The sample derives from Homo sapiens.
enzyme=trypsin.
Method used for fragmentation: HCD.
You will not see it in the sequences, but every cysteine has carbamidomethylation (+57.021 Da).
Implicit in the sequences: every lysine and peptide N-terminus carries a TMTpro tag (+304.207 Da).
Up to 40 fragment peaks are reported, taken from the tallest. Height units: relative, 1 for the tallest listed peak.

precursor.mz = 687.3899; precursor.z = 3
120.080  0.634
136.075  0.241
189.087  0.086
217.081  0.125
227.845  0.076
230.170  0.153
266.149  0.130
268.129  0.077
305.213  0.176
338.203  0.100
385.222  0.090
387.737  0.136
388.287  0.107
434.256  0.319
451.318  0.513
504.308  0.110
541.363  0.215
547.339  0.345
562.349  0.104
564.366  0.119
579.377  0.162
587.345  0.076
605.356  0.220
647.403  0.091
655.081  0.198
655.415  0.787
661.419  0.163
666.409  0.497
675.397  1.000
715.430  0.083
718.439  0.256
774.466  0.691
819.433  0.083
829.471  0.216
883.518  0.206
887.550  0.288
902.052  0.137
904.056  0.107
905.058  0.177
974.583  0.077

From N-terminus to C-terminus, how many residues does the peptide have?
Residue count: 12.

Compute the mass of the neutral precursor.
Take the m/z, subtract 1.00728, multiply what remains by 3, and you get 2059.148 Da.

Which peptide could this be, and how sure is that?
ELQVLSEQYSQK (confidence 99%)

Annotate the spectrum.
451.318 is y1 | 579.377 is y2 | 666.409 is y3 | 829.471 is y4 | 434.256 is b1 | 547.339 is b2 | 675.397 is b3 | 774.466 is b4 | 887.550 is b5 | 974.583 is b6 | 562.349 is y2-NH3 | 647.403 is a3 | 189.087 is SE-CO internal | 217.081 is SE internal | 136.075 is imm Y | 305.213 is intact tag

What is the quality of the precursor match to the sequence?
Computed m/z 687.3888, giving +1.6 ppm error.

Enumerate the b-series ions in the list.
b1, b2, b3, b4, b5 and b6.